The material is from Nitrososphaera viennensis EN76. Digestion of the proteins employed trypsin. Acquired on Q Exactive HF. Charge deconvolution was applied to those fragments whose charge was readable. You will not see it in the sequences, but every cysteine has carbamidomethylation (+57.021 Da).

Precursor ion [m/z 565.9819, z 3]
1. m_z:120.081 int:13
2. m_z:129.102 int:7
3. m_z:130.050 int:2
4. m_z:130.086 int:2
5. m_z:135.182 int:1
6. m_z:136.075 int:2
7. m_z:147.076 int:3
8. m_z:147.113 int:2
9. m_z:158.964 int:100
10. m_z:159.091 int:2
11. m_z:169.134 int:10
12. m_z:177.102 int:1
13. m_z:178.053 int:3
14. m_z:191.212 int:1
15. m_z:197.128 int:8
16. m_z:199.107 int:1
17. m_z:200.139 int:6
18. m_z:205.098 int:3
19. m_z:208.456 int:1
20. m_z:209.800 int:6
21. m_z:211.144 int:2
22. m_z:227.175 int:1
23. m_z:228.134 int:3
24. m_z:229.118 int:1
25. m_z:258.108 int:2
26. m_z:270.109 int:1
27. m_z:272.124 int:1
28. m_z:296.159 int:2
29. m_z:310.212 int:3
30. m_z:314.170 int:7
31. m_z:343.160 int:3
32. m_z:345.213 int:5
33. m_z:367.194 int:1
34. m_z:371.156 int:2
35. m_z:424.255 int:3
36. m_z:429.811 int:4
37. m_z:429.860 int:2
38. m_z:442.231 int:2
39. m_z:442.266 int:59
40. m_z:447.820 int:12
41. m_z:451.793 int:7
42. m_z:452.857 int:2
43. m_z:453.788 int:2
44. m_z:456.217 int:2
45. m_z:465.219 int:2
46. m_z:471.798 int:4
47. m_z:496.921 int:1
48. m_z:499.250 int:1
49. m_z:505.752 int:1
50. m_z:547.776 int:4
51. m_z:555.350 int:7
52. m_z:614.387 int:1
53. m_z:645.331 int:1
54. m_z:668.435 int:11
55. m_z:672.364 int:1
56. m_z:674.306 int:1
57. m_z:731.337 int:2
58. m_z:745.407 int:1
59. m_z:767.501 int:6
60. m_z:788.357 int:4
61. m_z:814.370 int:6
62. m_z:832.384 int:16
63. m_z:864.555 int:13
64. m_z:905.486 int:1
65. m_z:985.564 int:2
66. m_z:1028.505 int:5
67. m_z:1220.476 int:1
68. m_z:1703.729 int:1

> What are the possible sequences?
FGEKPDGTPVLIPPTK [very high, 99%]

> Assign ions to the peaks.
[(147.113, "y1 +K"), (345.213, "y3 +PT"), (442.266, "y4 +P"), (555.350, "y5 +I"), (668.435, "y6 +L"), (767.501, "y7 +V"), (864.555, "y8 +P"), (205.098, "b2 +FG"), (731.337, "b7"), (832.384, "b8 +T"), (465.219, "b9^2 +P"), (1028.505, "b10 +V"), (129.102, "y1-18"), (130.086, "y1-17"), (424.255, "y4-18"), (814.370, "b8-18"), (456.217, "b9-18^2"), (505.752, "b10-18^2"), (177.102, "a2"), (169.134, "internal PV-28"), (197.128, "internal PV"), (199.107, "internal TP"), (211.144, "internal IP"), (227.175, "internal LI"), (270.109, "internal PDG"), (296.159, "internal PPT"), (310.212, "internal PVL"), (371.156, "internal PDGT"), (120.081, "imm F")]

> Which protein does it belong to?
Putative Copper binding protein, plastocyanin/azurin family (NVIE_014370, A0A060HJH3), residues 84 to 99.

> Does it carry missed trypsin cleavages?
No missed sites.

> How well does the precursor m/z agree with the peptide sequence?
The expected m/z is 565.9821, making the error -0.3 ppm.